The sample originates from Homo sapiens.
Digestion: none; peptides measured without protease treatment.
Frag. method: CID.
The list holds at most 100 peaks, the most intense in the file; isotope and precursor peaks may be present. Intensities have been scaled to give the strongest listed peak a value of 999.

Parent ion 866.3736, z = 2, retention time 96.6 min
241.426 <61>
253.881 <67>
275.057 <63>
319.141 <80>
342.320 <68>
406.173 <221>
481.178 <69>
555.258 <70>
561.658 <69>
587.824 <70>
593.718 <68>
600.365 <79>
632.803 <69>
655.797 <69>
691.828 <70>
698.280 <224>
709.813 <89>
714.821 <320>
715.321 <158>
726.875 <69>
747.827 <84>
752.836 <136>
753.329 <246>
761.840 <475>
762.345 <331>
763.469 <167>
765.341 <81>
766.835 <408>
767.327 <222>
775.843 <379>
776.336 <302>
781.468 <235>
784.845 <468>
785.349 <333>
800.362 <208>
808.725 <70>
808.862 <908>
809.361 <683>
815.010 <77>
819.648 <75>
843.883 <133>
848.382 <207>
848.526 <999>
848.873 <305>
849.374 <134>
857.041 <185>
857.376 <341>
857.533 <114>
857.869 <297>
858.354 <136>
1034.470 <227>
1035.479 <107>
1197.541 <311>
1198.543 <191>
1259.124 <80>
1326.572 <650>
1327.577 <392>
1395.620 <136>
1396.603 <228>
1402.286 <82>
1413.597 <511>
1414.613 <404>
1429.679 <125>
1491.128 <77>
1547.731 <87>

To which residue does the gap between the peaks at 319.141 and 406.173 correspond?
A residue mass of 87.032, that of serine (S), matches the observed gap of 87.032.

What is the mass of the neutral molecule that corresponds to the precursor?
Subtract 1.00728 from the m/z and multiply the result by 2: 1730.733 Da.

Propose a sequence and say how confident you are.
DSTPYRQWYESHY (prob. 99%)

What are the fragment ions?
319.141,y2
406.173,y3
698.280,y5
714.821,y10 2+
765.341,y11 2+
808.862,y12 2+
848.382,b7
1034.470,b8
1197.541,b9
1326.572,b10
1413.597,b11
775.843,b12 2+
800.362,y12-NH3 2+
1395.620,b11-H2O
1396.603,b11-NH3
766.835,b12-H2O 2+
767.327,b12-NH3 2+
857.376,parent-H2O 2+
715.321,y10 2+ iso1
809.361,y12 2+ iso1
1035.479,b8 iso1
1198.543,b9 iso1
1327.577,b10 iso1
1414.613,b11 iso1

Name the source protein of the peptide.
Small ribosomal subunit protein eS8 (RPS8, P62241), residues 105 to 117.